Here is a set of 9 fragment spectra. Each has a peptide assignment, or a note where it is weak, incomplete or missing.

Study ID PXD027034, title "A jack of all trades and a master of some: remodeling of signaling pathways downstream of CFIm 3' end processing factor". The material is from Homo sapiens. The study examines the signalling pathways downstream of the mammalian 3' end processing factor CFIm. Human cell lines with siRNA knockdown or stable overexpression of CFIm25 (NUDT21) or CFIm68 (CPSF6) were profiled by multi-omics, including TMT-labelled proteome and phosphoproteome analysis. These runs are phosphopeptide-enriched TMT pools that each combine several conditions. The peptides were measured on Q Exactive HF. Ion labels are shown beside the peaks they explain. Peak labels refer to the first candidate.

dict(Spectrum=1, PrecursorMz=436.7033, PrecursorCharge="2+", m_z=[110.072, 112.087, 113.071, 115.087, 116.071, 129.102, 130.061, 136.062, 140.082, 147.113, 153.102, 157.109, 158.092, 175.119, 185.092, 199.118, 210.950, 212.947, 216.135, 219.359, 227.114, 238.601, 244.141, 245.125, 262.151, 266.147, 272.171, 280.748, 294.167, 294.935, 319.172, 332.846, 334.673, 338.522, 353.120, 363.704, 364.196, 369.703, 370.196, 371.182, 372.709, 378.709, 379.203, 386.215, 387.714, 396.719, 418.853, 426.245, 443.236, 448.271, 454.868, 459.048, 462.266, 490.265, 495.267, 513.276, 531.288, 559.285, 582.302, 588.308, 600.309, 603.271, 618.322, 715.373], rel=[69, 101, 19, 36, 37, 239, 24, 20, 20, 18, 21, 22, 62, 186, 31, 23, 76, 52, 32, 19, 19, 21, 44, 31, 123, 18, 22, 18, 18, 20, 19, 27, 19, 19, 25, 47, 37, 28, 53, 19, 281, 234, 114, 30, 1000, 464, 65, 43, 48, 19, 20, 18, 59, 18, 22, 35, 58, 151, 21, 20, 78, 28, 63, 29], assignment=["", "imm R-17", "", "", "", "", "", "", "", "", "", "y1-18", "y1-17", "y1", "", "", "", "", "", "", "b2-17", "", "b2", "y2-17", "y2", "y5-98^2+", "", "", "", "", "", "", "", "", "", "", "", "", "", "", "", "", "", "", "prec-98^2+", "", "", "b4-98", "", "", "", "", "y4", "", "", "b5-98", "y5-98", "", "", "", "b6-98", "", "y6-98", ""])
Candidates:
* RSS[+79.9663]LSSR [85%]
* RSS[+79.9663]TVSR [5%]
The evidence is split between these peptides.
Calculated monoisotopic mass: 871.3913 Da

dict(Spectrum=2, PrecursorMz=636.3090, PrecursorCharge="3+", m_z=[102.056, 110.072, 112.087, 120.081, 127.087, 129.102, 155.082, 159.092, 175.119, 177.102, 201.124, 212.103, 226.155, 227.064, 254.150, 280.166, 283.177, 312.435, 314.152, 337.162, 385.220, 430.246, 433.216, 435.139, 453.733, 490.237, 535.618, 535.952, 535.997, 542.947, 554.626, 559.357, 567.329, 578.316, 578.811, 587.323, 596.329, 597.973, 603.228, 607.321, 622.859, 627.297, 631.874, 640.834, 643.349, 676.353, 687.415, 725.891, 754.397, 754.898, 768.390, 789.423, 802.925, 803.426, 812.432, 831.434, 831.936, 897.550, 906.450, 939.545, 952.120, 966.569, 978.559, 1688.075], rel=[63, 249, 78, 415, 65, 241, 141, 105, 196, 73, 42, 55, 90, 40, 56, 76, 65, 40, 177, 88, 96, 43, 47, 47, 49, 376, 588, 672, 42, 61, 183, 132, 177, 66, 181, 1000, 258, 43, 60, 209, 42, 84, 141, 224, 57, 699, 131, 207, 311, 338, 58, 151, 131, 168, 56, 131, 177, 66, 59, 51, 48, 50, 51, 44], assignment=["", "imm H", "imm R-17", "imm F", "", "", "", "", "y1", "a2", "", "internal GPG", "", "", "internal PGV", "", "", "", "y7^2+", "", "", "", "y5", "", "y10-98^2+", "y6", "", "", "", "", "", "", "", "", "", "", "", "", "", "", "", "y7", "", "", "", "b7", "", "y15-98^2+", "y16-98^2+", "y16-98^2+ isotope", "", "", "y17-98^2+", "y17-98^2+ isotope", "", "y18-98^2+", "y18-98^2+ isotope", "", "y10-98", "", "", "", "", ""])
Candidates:
* FGPGVAFRAPS[+79.9663]IHGGSGGR [99%]
Calculated monoisotopic mass: 1905.8999 Da

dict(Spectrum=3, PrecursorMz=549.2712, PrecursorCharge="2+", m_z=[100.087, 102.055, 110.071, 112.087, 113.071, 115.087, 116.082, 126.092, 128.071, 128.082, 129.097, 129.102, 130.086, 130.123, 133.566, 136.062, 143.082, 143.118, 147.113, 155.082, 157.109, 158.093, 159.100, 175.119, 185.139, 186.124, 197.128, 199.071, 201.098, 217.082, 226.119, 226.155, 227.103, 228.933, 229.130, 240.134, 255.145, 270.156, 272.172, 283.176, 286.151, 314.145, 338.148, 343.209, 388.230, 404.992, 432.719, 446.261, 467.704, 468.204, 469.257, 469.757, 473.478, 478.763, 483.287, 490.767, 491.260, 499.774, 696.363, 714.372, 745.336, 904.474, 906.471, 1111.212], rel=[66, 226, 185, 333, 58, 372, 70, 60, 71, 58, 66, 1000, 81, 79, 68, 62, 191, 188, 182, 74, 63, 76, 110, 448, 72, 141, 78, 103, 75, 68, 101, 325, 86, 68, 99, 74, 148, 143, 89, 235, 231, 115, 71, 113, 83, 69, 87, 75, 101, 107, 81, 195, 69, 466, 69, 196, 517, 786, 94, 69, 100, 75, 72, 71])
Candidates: unidentified

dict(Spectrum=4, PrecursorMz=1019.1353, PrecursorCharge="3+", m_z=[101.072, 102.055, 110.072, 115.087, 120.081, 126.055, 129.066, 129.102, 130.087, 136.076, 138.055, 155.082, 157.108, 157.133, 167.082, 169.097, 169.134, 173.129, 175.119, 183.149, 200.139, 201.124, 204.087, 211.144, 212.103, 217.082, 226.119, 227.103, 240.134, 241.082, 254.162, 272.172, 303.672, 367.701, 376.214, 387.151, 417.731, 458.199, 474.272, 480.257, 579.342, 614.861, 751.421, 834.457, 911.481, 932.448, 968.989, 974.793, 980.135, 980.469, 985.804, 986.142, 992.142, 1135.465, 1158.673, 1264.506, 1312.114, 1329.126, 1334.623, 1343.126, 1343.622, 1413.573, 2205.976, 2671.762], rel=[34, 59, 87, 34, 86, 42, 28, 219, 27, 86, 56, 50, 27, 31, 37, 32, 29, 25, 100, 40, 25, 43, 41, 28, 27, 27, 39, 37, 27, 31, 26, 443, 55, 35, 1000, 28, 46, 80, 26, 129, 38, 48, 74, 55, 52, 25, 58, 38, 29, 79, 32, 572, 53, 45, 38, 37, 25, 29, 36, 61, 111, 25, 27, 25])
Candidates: not identified

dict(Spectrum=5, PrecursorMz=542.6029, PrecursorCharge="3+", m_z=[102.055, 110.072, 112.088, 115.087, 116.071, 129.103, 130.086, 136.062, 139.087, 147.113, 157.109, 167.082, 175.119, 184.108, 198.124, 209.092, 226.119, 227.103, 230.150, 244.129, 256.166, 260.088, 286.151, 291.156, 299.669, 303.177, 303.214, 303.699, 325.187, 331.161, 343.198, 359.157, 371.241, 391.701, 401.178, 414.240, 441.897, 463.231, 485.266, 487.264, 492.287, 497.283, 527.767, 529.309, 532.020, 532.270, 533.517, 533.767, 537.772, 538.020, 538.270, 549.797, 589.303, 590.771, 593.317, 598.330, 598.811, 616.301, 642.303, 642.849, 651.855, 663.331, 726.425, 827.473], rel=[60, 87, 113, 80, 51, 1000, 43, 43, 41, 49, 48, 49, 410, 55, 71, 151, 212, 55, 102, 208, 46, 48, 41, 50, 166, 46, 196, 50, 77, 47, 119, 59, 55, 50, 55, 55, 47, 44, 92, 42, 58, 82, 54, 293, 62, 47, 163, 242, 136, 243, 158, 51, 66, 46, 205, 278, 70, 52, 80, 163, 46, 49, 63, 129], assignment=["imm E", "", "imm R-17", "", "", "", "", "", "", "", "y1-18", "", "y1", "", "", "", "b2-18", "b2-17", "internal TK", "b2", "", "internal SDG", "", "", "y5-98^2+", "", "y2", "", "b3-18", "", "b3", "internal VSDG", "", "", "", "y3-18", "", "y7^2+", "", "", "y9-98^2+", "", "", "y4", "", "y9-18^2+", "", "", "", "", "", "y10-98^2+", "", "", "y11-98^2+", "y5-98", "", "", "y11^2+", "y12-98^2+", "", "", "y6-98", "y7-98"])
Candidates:
* DKVSDGVTKS[+79.9663]PEKR [99%]
Calculated monoisotopic mass: 1624.7822 Da

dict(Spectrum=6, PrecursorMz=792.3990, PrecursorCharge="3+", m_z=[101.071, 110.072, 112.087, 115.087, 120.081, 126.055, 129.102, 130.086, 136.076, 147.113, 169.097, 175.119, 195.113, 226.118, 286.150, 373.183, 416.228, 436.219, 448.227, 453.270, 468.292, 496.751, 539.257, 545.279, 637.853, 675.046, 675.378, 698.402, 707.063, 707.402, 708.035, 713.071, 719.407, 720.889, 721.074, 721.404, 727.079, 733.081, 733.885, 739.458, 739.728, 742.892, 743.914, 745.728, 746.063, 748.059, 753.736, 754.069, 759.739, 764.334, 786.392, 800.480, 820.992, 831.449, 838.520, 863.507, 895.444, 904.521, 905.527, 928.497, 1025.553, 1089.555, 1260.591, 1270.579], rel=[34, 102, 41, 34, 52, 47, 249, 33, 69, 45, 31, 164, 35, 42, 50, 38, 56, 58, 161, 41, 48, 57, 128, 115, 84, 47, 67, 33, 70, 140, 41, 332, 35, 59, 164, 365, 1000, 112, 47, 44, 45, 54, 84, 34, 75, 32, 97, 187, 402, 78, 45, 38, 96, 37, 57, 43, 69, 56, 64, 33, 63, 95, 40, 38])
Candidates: not identified

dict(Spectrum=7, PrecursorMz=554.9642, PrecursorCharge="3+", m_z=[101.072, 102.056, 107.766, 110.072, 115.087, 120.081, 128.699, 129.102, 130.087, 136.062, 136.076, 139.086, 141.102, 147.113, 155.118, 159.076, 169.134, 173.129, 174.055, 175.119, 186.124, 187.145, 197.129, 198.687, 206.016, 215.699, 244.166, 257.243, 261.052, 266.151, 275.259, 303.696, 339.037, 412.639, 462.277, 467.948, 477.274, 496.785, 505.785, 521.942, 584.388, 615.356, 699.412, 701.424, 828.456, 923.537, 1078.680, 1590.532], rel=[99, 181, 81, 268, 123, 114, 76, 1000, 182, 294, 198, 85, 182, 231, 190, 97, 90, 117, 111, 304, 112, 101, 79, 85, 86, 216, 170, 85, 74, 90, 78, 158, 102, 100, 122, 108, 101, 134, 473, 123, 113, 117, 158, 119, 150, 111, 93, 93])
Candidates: unknown

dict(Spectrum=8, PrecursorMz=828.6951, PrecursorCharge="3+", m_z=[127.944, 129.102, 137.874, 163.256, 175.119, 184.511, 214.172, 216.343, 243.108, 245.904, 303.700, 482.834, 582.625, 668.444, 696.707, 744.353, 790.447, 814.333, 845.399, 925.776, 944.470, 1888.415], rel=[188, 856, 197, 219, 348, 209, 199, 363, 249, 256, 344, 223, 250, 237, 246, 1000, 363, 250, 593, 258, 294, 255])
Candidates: unidentified

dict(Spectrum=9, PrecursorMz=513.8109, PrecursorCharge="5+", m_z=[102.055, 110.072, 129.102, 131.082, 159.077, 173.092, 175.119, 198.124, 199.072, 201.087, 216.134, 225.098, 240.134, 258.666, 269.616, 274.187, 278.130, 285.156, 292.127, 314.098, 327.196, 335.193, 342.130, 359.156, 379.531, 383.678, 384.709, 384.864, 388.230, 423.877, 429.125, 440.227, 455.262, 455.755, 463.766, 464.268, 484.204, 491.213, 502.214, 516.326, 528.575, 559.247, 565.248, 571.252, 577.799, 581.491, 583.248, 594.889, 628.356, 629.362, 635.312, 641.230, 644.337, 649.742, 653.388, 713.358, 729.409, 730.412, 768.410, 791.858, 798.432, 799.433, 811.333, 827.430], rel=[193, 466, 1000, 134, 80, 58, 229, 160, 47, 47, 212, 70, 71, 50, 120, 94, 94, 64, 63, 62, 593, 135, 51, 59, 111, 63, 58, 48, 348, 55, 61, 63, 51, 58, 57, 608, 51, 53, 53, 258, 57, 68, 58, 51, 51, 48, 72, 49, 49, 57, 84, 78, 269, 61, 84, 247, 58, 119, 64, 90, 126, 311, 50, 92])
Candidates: no confident match